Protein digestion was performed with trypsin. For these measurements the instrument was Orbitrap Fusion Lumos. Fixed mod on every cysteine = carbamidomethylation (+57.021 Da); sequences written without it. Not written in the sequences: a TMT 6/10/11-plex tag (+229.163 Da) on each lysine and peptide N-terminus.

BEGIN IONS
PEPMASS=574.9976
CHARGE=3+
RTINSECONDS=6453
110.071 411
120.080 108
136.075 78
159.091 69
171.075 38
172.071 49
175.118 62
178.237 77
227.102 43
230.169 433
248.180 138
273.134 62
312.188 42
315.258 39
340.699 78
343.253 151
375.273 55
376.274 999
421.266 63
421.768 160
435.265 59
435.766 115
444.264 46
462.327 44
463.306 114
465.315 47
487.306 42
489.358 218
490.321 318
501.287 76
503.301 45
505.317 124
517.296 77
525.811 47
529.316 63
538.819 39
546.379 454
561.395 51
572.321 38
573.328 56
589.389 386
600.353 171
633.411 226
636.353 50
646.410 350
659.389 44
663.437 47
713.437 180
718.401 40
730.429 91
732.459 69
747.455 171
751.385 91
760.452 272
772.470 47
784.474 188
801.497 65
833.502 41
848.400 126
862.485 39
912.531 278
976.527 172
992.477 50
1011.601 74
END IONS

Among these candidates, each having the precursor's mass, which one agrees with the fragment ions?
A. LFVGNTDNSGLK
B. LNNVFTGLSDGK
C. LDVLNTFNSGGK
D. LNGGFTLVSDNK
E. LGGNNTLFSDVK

A: LFVGNTDNSGLK.

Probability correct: 0.99
Peak labels: 376.274 y1 | 489.358 y2 | 546.379 y3 | 633.411 y4 | 747.455 y5 | 862.485 y6 | 343.253 b1 | 490.321 b2 | 589.389 b3 | 646.410 b4 | 760.452 b5 | 976.527 b7 | 730.429 y5-NH3 | 315.258 a1 | 462.327 a2 | 561.395 a3 | 732.459 a5 | 172.071 internal-GN | 120.080 F immonium | 230.169 tag ion